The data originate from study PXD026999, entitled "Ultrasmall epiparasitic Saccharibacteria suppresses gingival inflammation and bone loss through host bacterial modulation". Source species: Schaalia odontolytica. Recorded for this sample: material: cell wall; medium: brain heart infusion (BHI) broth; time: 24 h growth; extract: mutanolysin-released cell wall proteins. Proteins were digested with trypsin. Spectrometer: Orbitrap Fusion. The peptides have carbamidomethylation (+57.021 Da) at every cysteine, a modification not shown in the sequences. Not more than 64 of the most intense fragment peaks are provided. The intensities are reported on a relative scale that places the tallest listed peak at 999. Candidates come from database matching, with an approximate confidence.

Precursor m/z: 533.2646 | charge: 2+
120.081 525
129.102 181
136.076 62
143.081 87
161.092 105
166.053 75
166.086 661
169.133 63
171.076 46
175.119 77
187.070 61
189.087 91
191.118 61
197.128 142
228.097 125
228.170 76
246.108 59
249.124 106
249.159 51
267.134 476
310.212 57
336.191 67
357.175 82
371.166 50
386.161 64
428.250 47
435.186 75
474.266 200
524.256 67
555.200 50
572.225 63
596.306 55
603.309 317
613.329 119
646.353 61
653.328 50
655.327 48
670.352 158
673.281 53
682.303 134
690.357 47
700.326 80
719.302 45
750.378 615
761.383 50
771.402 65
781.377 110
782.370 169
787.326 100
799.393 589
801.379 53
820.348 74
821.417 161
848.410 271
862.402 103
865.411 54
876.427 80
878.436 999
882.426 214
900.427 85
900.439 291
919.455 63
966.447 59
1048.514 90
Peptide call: VKAENAGETF 99%
Chemical formula: C46H72N12O17
Share of listed intensity explained: 43%
Cleavages seen: 7 of 9
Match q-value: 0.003
Source protein: Large ribosomal subunit protein uL22 (rplV, A0A0V8RY53)
Position in protein: 60-69
Organism: Schaalia odontolytica
Observed mass: 1064.515 Da
Termini: one end was not made by the enzyme
Stretches of unproven order: A3-E4, N5-A6
Fragment ions:
| m/z | ion |
|---|---|
| 166.086 | y1 |
| 267.134 | y2 |
| 966.447 | y9 |
| 228.170 | b2 |
| 428.250 | b4 |
| 613.329 | b6 |
| 670.352 | b7 |
| 799.393 | b8 |
| 900.439 | b9 |
| 249.124 | y2-H2O |
| 435.186 | y4-H2O |
| 820.348 | y8-H2O |
| 596.306 | b6-NH3 |
| 653.328 | b7-NH3 |
| 781.377 | b8-H2O |
| 782.370 | b8-NH3 |
| 882.426 | b9-H2O |
| 771.402 | a8 |
| 524.256 | precursor-H2O++ |
| 187.070 | internal GE |
| 120.081 | Imm-F |